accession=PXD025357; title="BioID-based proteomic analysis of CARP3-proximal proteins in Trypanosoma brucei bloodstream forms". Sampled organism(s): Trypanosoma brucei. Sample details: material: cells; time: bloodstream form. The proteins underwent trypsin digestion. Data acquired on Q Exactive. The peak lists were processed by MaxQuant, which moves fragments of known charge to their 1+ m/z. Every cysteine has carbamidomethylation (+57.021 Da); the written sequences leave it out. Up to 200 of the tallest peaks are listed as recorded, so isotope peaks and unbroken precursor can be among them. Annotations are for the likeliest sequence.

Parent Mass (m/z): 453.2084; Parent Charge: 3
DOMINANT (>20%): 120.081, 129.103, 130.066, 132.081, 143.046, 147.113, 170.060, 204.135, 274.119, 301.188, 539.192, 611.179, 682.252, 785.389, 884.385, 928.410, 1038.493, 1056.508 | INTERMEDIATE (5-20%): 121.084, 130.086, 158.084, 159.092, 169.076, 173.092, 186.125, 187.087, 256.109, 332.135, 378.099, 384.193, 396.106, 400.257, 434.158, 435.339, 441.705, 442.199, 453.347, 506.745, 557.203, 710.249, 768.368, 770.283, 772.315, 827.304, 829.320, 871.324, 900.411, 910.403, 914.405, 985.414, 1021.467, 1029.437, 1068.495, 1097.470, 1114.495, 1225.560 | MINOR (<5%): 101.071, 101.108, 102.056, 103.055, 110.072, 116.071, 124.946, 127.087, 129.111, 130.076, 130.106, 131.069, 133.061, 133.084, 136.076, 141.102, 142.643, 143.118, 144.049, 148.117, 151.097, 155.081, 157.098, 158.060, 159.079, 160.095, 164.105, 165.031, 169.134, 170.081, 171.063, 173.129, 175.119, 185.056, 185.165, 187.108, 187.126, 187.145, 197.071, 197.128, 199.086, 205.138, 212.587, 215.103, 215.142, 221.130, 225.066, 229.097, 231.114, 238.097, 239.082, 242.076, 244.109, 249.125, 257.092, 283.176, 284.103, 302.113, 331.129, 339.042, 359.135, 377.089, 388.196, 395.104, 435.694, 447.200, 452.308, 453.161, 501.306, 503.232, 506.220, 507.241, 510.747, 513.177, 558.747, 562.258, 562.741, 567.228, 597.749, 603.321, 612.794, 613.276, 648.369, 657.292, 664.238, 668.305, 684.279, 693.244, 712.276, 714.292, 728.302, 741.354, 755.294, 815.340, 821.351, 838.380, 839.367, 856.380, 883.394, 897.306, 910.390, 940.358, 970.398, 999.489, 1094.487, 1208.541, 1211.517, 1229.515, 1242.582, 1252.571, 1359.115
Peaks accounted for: y(1) at 147.113, y(2) at 204.135, y(3) at 301.188, y(3)^2 at 151.097, y(4) at 400.257, y(5) at 501.306, y(6) at 648.369, y(8) at 900.411, y(9) at 999.489, y(10) at 1056.508, y(11) at 1242.582, b(2) at 302.113, b(3) at 359.135, b(5) at 611.179, b(6) at 710.249, b(11) at 1211.517, y(1)-H2O at 129.103, y(1)-NH3 at 130.086, y(2)-H2O at 186.125, y(2)-NH3 at 187.108, y(3)-H2O at 283.176, y(8)-NH3 at 883.394, y(8)-H2O^2 at 441.705, y(8)-NH3^2 at 442.199, y(10)-H2O at 1038.493, y(11)-NH3 at 1225.560, y(11)-H2O^2 at 612.794, y(11)-NH3^2 at 613.276, b(2)-H2O at 284.103, b(8)-H2O at 940.358, a(2) at 274.119, a(6) at 682.252, p-H2O^3 at 447.200, int(PG-CO) at 127.087, int(PG) at 155.081, int(GV) at 157.098, int(VP-CO) at 169.134, int(VP) at 197.128, int(FT-CO) at 221.130, int(FT-H2O) at 231.114, int(WG) at 244.109, int(FT) at 249.125, immonium K at 101.108, immonium F at 120.081, immonium W at 159.092, immonium F+i at 121.084, y(1)+i at 148.117, immonium W+i at 160.095, y(2)-H2O+i at 187.126, y(2)+i at 205.138
Peptide: DWGVDVFTVPGK, carrying a calcium ion in place of two protons (+37.947 Da) at an undetermined site, probability 0.90
Species: Escherichia coli
Observed mass: 1356.603 Da